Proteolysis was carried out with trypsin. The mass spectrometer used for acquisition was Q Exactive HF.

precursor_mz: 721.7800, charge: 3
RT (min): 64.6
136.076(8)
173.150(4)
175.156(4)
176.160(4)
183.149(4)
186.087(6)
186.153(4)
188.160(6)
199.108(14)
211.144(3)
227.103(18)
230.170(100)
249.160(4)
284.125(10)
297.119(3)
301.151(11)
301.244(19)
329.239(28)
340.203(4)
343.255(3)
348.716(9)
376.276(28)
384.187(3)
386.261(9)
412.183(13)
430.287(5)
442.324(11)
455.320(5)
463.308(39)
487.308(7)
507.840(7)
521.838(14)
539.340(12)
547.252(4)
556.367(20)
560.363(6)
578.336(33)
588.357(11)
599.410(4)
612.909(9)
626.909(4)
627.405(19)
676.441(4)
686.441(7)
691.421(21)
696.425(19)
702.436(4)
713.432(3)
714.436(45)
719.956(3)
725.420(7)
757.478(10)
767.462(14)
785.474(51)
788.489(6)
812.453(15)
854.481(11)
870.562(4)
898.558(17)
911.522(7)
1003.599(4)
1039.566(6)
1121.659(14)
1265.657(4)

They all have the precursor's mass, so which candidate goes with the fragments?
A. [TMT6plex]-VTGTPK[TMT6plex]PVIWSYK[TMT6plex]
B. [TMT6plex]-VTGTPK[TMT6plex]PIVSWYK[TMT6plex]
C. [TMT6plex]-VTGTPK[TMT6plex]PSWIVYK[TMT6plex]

[TMT6plex]-VTGTPK[TMT6plex]PIVSWYK[TMT6plex] (B). Compare the matched b and y ions: 11 for A, 15 for B and 9 for C.

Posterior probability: 0.99
Fragment annotation: {"376.276": "y1", "539.340": "y2", "725.420": "y3", "812.453": "y4", "911.522": "y5", "1121.659": "y7", "788.489": "y9^2+", "329.239": "b1", "430.287": "b2", "487.308": "b3", "588.357": "b4", "521.838": "b6^2+", "626.909": "b8^2+", "676.441": "b9^2+", "719.956": "b10^2+", "301.244": "a1", "560.363": "a4", "556.367": "int. TPK[TMT6plex]", "136.076": "imm Y", "230.170": "cleaved tag"}